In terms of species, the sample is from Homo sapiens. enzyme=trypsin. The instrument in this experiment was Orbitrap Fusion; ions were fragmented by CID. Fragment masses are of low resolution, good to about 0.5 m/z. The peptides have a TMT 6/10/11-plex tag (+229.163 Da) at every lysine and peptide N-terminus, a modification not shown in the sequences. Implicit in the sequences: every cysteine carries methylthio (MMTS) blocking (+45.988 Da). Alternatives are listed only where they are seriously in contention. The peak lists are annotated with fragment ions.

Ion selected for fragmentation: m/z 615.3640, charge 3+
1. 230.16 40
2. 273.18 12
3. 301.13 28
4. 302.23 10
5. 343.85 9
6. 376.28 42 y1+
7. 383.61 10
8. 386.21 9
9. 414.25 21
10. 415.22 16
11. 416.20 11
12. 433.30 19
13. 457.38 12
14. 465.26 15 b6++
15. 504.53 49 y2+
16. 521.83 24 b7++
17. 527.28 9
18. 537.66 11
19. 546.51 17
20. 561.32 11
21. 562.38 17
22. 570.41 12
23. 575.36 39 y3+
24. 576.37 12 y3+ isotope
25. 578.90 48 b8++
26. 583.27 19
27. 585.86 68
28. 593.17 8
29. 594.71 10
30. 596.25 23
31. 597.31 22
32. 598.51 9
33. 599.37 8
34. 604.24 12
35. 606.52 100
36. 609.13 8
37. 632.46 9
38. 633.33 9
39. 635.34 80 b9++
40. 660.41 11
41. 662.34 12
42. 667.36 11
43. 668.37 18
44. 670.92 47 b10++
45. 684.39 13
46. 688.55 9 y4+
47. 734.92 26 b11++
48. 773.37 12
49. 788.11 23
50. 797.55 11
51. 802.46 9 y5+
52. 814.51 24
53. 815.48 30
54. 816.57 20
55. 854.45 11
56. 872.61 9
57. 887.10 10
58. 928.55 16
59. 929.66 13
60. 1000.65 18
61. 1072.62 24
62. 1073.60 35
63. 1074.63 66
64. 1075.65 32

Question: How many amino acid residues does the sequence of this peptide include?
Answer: Residues: 12.

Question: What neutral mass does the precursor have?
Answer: Result 1843.070 Da; calc: (m/z − 1.00728) × 3.

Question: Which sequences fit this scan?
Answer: SHLQAYLNLAQK (confidence 0.99)

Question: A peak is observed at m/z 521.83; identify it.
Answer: The peak at m/z 521.83 is the ion b7++, which here means the first 7 residues (SHLQAYL), charge 2+.

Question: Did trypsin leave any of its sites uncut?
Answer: No.